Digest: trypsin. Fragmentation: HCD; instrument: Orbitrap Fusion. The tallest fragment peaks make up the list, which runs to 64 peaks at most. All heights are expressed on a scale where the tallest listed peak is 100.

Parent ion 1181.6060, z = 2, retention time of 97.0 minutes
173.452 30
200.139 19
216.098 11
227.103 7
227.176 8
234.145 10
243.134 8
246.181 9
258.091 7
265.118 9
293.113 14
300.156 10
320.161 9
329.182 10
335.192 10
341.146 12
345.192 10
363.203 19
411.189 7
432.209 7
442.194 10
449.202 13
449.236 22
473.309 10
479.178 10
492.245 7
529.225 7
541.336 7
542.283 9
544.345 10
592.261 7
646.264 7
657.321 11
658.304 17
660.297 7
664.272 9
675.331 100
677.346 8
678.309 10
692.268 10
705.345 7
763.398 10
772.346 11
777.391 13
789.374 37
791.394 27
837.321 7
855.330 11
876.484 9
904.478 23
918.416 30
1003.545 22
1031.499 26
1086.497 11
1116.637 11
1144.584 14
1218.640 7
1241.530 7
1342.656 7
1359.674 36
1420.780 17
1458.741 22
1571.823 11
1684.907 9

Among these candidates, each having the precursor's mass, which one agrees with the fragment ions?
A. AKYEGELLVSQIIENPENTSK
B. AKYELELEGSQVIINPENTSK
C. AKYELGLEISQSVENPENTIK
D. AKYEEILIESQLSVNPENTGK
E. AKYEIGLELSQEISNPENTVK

The answer is A. How many b and y ions match? 20 for A, 8 for B, 5 for C, 3 for D and 6 for E.

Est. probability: 99%
Matched peaks:
b2 200.139
internal SQ 216.098
internal PE 227.103
internal LL 227.176
y2 234.145
internal EL 243.134
internal YE-CO 265.118
internal YE 293.113
internal GEL 300.156
internal SQI 329.182
y3 335.192
internal ENP 341.146
b3-H2O 345.192
b3 363.203
y4-NH3 432.209
internal PENT 442.194
y4 449.236
internal YEGE 479.178
b4 492.245
internal PENTS 529.225
y6-H2O 657.321
y6-NH3 658.304
b6-H2O 660.297
y6 675.331
b6 678.309
a7 763.398
y7-NH3 772.346
y7 789.374
b7 791.394
a8 876.484
b8 904.478
y8 918.416
b9 1003.545
y9 1031.499
y10 1144.584
b11 1218.640
y12-NH3 1342.656
y12 1359.674
y13 1458.741
y14 1571.823
y15 1684.907